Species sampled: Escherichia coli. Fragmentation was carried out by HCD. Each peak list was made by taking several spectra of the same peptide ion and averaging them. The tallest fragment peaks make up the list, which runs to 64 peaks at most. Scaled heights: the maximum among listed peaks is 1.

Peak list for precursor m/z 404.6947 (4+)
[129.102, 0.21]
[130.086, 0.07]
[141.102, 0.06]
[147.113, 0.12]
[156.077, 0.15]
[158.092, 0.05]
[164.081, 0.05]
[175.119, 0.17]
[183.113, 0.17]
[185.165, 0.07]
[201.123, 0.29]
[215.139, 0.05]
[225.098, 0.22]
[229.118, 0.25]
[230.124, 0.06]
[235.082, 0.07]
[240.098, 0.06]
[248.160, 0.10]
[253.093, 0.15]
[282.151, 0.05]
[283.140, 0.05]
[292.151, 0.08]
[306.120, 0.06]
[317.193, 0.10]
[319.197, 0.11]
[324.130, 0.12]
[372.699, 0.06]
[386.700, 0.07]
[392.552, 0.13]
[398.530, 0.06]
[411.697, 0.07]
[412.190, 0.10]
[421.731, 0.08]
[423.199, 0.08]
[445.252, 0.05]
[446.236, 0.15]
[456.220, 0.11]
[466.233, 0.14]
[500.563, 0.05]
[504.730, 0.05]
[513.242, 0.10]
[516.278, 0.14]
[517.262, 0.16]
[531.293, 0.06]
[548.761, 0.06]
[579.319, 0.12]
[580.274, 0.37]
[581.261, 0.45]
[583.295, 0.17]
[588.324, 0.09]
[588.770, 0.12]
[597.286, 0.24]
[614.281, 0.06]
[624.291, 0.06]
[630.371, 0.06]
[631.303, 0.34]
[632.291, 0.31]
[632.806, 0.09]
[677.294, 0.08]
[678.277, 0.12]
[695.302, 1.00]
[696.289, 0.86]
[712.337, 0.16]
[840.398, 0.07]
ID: VN[Deamidated]HAPANAQEHEAAR, probability 99%
Monoisotopic mass: 1614.7499 Da; Matched intensity: 25%; Bond coverage: 11 of 14; From protein: Cell division protein ZipA (zipA, P77173); Location: 71-85; Residues the ladder does not order: V1-H3
Assignments:
y1-NH3 158.092
y1 175.119
internal-PAN 283.140
y5^2 292.151
y3 317.193
internal-N[Deamidated]HA 324.130
y11^3 398.530
y7-H2O^2 411.697
y7-NH3^2 412.190
b4 423.199
y4 446.236
y8^2 456.220
y9-NH3^2 504.730
y9^2 513.242
y10^2 548.761
y5 583.295
y11-NH3^2 588.770
y11^2 597.286
y12-NH3^2 624.291
y12^2 632.806
b13-NH3^2 677.294
y6 712.337
y7 840.398